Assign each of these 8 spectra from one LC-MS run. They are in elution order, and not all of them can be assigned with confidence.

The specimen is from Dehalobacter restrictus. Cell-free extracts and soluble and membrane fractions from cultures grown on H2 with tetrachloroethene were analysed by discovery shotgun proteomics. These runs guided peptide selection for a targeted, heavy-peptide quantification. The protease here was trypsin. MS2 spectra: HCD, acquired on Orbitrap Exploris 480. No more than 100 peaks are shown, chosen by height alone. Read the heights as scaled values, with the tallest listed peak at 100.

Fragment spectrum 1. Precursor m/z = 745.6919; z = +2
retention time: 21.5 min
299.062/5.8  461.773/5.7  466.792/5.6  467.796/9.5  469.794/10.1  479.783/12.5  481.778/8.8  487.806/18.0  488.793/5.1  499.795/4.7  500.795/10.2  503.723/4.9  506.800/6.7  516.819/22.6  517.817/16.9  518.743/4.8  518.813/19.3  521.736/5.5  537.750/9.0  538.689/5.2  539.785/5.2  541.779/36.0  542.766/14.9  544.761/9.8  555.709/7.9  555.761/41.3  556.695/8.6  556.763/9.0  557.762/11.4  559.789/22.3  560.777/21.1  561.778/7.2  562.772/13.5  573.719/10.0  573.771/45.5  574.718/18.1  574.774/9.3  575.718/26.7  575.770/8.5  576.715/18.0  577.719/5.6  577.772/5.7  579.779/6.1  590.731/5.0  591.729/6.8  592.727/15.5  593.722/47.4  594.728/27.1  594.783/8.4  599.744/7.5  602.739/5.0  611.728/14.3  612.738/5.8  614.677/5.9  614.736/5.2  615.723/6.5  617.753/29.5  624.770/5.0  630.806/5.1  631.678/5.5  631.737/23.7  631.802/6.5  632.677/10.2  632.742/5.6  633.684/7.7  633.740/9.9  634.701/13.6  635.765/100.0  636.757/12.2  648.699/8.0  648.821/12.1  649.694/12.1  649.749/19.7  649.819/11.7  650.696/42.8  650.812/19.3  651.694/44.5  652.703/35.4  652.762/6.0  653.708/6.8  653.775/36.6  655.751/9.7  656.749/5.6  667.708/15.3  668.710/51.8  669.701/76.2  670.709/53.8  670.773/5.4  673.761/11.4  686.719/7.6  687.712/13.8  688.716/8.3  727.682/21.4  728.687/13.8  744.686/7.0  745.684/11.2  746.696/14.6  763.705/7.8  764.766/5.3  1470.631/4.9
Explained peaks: -
Candidate peptides: unassigned

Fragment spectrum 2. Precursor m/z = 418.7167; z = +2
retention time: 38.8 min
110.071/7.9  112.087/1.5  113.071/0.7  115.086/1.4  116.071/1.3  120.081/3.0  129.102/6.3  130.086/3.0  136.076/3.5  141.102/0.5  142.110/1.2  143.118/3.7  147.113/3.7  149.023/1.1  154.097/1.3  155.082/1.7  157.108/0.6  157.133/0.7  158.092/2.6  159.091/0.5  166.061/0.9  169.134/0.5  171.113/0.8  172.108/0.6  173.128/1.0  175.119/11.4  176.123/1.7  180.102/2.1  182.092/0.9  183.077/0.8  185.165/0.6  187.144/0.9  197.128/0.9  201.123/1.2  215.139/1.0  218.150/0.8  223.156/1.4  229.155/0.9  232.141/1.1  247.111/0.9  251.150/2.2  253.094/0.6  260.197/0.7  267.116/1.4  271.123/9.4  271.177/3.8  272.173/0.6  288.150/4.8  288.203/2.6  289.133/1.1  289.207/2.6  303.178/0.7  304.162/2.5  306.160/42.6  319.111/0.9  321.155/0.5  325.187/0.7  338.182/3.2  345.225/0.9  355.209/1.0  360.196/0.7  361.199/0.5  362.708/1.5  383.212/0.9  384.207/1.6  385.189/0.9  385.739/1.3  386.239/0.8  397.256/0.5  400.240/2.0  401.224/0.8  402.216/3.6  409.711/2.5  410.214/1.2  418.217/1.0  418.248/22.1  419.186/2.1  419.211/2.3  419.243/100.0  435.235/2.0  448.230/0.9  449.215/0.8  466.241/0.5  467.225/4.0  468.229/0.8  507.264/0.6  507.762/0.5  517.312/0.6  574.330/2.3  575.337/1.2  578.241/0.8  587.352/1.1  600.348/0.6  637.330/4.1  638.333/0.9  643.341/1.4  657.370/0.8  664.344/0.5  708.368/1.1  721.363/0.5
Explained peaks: 175.119 -> y1 | 338.182 -> y2 | 467.225 -> y3 | 637.330 -> y5 | 708.368 -> y6 | 157.108 -> y1-H2O | 158.092 -> y1-NH3 | 321.155 -> y2-NH3 | 449.215 -> y3-H2O | 182.092 -> b2-H2O | 183.077 -> b2-NH3 | 172.108 -> a2 | 409.711 -> parent-H2O^2 | 112.087 -> immonium R-NH3 | 136.076 -> immonium Y | 176.123 -> y1 iso1 | 410.214 -> parent-H2O^2 iso1 | 468.229 -> y3 iso1 | 638.333 -> y5 iso1
Candidate peptides: {"QAGIEYR": "95%"}
Elemental formula: C36H57N11O12
Explained intensity: 13%
Bond coverage: 5 of 6

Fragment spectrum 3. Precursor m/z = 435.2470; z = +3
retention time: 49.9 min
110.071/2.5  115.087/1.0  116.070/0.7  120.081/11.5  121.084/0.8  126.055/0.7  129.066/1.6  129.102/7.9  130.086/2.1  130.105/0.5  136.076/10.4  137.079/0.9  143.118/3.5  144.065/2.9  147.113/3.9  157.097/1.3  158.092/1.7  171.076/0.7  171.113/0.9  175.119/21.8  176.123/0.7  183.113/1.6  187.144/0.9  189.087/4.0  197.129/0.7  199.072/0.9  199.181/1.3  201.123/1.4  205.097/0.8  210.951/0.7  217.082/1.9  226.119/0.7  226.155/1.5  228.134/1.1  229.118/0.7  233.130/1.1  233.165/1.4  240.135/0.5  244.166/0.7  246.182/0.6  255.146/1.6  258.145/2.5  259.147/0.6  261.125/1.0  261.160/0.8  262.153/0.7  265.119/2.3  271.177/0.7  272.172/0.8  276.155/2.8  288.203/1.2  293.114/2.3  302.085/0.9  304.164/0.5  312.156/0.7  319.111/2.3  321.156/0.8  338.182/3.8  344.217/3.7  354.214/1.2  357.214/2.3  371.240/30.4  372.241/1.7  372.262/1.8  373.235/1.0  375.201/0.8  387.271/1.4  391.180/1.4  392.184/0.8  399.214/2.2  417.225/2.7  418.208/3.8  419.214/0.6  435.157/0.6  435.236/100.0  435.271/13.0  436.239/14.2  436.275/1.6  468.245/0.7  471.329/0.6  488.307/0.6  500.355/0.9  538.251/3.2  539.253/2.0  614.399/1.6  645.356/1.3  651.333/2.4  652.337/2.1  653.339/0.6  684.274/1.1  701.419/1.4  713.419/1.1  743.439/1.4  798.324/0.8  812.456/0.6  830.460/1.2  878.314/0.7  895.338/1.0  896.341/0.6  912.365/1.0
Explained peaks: -
Candidate peptides: unknown

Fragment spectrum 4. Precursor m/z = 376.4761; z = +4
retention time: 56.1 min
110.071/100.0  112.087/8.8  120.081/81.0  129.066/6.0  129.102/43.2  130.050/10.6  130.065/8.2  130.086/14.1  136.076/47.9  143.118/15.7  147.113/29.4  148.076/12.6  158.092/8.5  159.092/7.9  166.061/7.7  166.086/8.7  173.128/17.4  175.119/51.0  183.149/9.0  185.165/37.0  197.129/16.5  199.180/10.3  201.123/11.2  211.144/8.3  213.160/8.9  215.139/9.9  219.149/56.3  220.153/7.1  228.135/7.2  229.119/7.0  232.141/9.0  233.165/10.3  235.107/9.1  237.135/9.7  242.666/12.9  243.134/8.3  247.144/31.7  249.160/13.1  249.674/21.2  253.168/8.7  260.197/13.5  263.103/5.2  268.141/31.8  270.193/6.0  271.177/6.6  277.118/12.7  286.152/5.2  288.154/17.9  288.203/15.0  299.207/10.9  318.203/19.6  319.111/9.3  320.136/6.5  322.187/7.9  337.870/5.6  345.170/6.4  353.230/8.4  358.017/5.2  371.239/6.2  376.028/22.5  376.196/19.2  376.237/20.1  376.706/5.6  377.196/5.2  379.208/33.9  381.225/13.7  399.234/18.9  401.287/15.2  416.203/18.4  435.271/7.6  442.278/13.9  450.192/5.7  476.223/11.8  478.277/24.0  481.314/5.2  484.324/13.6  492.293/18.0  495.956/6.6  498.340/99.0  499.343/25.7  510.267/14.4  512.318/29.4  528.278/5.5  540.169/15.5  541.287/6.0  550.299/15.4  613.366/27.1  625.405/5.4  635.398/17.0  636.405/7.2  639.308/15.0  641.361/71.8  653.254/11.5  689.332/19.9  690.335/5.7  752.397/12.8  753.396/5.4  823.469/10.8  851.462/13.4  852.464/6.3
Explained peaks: 175.119 -> y1 | 288.203 -> y2 | 401.287 -> y3 | 498.340 -> y4 | 249.674 -> y4^2 | 635.398 -> y5 | 318.203 -> y5^2 | 158.092 -> y1-NH3 | 270.193 -> y2-H2O | 271.177 -> y2-NH3 | 481.314 -> y4-NH3 | 268.141 -> b2-NH3 | 381.225 -> b3-NH3 | 510.267 -> b4-NH3 | 639.308 -> b5-NH3 | 752.397 -> b6-NH3 | 851.462 -> b7-NH3 | 399.234 -> internal RLE | 528.278 -> internal RLEE | 110.071 -> immonium H | 112.087 -> immonium R-NH3 | 499.343 -> y4 iso1 | 636.405 -> y5 iso1 | 753.396 -> b6-NH3 iso1 | 852.464 -> b7-NH3 iso1
Candidate peptides: {"QRLEELVHPLIR": "98%"}
Elemental formula: C67H115N21O18
Explained intensity: 32%
Bond coverage: 5 of 11

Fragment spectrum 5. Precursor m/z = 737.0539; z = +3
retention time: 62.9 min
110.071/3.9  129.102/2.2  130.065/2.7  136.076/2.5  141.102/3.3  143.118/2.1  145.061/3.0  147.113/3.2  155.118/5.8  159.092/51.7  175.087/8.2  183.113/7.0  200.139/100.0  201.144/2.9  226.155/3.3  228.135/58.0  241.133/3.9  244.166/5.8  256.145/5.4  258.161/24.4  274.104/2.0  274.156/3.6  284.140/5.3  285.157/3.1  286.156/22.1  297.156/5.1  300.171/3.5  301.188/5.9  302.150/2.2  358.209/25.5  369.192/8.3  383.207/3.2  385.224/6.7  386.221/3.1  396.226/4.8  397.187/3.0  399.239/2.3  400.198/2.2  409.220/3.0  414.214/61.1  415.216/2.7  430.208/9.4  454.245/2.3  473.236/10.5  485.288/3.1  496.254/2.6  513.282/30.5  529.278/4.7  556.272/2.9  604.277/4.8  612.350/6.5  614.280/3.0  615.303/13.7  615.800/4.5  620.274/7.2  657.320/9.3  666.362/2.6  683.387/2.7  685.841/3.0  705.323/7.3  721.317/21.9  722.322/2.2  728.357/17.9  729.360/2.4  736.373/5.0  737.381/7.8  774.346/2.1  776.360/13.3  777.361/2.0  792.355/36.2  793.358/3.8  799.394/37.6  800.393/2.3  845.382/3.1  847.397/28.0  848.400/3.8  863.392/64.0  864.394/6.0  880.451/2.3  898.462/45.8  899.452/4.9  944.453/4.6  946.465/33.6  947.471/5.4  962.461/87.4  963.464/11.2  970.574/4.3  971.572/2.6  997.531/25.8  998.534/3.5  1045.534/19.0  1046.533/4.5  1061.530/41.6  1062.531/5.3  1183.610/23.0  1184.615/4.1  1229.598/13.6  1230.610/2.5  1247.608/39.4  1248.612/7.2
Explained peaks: 147.113 -> y1 | 970.574 -> y10 | 145.061 -> b2 | 274.104 -> b3 | 129.102 -> y1-H2O | 110.071 -> immonium H | 971.572 -> y10 iso1
Candidate peptides: {"SGETEDVSLAHIAVAVNAGQLK": "50%", "anything else": "50%"}

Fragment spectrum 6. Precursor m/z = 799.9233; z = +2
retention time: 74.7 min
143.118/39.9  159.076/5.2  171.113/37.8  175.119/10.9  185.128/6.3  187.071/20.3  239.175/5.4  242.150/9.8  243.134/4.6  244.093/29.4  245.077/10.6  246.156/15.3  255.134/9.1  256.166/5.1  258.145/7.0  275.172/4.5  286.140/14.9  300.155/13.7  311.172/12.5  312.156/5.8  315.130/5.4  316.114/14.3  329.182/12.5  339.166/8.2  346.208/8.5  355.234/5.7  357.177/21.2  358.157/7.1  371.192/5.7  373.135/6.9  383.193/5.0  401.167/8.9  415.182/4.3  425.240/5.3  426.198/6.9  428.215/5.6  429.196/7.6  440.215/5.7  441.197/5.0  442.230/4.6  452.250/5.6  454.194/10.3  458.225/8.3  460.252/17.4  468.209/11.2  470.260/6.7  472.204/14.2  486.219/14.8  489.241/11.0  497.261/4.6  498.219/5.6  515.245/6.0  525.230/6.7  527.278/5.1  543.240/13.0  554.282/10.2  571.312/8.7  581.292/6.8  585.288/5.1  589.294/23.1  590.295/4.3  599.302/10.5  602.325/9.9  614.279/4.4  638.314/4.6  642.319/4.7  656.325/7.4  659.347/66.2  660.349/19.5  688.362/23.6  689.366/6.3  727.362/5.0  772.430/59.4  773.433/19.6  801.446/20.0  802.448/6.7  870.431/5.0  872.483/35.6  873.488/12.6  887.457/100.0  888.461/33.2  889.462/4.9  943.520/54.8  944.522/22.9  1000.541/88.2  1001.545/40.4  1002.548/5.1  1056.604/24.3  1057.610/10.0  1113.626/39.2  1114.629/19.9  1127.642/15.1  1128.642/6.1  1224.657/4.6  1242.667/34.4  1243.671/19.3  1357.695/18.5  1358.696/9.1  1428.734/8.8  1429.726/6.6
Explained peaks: 175.119 -> y1 | 246.156 -> y2 | 489.241 -> y4 | 602.325 -> y5 | 659.347 -> y6 | 772.430 -> y7 | 887.457 -> y8 | 1000.541 -> y9 | 1113.626 -> y10 | 1242.667 -> y11 | 1357.695 -> y12 | 1428.734 -> y13 | 171.113 -> b2 | 242.150 -> b3 | 357.177 -> b4 | 486.219 -> b5 | 599.302 -> b6 | 1224.657 -> b12 | 642.319 -> y6-NH3 | 870.431 -> y8-NH3 | 339.166 -> b4-H2O | 468.209 -> b5-H2O | 581.292 -> b6-H2O | 143.118 -> a2 | 329.182 -> a4 | 458.225 -> a5 | 571.312 -> a6 | 159.076 -> internal AD-CO | 185.128 -> internal LA | 187.071 -> internal AD | 243.134 -> internal EL | 244.093 -> internal NE | 245.077 -> internal DE | 286.140 -> internal DLG | 300.155 -> internal LAD | 315.130 -> internal NEA | 316.114 -> internal ADE | 428.215 -> internal LNEA | 429.196 -> internal LADE | 660.349 -> y6 iso1 | 773.433 -> y7 iso1 | 888.461 -> y8 iso1 | 889.462 -> y8 iso2 | 1001.545 -> y9 iso1 | 1002.548 -> y9 iso2 | 1114.629 -> y10 iso1 | 1243.671 -> y11 iso1 | 1358.696 -> y12 iso1 | 1429.726 -> y13 iso1
Candidate peptides: {"GLADELLDLGLNEAR": "99%"}
Elemental formula: C68H115N19O25
Explained intensity: 65%
Bond coverage: 13 of 14

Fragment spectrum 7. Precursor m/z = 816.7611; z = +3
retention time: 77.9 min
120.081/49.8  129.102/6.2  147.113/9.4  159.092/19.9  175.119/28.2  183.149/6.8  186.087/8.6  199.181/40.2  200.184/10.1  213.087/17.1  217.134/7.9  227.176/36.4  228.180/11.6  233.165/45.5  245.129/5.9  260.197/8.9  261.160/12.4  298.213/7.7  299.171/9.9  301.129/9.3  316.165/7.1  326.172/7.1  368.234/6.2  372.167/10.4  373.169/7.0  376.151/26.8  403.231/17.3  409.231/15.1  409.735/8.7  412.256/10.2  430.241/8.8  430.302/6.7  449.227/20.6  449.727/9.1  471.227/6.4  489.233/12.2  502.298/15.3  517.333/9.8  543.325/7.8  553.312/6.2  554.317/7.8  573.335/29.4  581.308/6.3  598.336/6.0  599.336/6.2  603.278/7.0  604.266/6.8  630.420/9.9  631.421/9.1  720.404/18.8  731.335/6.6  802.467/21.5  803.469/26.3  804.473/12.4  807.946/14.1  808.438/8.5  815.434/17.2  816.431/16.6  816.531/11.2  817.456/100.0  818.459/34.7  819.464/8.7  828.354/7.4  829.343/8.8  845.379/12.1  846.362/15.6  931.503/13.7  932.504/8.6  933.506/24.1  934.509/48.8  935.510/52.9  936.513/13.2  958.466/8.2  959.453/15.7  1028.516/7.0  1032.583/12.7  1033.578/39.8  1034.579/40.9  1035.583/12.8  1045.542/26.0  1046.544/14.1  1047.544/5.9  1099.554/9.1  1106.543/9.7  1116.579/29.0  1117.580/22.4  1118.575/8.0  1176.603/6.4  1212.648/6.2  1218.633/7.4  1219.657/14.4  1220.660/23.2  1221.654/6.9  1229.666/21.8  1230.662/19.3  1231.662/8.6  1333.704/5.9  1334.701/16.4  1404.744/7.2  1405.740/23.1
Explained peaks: -
Candidate peptides: none found
Seems to contain ions of: LLANWVMGDLSGLLK, 2+, precursor 815.46. Ions: 147.113 -> y1 | 227.176 -> b2 | 260.197 -> y2 | 298.213 -> b3 | 412.256 -> b4 | 430.302 -> y4 | 517.333 -> y5 | 598.336 -> b5 | 630.420 -> y6 | 802.467 -> y8 | 933.506 -> y9 | 1032.583 -> y10

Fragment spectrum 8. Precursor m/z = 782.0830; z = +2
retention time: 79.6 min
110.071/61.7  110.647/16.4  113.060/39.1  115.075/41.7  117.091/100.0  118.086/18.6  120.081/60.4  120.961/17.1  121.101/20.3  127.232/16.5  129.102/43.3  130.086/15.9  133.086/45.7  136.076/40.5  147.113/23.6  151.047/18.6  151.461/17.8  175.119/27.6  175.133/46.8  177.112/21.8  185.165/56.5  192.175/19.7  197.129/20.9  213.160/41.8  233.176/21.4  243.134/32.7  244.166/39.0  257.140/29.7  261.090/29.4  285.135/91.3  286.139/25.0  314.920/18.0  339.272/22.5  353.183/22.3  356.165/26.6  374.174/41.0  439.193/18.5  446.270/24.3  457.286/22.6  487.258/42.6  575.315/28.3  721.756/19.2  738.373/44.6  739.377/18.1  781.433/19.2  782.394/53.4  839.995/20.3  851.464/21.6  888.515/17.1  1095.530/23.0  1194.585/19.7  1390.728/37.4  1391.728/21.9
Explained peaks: -
Candidate peptides: unknown
Seems to contain ions of: EMLLIPGPTPVVDEIYEALSR, 3+, precursor 781.41. Ions: 175.119 -> y1 | 261.090 -> b2 | 374.174 -> b3 | 446.270 -> y4 | 487.258 -> b4 | 575.315 -> y5 | 738.373 -> y6 | 851.464 -> b8 | 1095.530 -> y9 | 1390.728 -> y12